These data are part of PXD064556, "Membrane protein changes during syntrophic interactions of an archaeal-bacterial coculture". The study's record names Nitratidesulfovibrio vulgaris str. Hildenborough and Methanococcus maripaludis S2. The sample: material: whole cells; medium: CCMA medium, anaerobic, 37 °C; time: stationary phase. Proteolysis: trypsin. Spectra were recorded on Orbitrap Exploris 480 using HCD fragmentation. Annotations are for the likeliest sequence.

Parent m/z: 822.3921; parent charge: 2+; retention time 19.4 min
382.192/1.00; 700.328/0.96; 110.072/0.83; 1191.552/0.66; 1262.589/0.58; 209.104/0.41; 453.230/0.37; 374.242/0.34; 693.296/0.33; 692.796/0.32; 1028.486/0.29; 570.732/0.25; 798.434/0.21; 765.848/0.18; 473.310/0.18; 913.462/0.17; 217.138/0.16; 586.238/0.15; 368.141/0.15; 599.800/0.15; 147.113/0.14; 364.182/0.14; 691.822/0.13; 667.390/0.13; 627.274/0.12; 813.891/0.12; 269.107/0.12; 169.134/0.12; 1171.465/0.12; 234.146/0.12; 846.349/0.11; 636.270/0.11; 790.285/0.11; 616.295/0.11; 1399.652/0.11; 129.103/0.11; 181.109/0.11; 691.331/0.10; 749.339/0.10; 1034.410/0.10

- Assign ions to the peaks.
  110.072  immonium H
129.103  y1-H2O
147.113  y1
181.109  HA-CO internal
209.104  HA internal
217.138  a2
269.107  MH internal
364.182  b3-H2O
374.242  y3
382.192  b3
453.230  b4
473.310  y4
586.238  b10(2+)
616.295  b5
667.390  y6
692.796  b12(2+)
693.296  b12(2+) isotope
700.328  y12(2+)
749.339  b13(2+)
765.848  y13(2+)
798.434  y7
846.349  b7
913.462  y8
1028.486  y9
1034.410  b9
1171.465  b10
1191.552  y10
1262.589  y11
1399.652  y12

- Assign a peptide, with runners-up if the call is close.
  LMHAYDDMGHVNIK
Estimated probability: 0.99
Other candidates: none

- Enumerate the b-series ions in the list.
  b3, b4, b5, b7, b9, b10, b12 and b13.

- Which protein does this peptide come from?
  Hemolysin-type calcium-binding repeat protein (DVU_1012, Q72DB7, Nitratidesulfovibrio vulgaris), residues 2276 to 2289.

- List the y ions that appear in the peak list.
  y1, y3, y4, y6, y7, y8, y9, y10, y11, y12 and y13.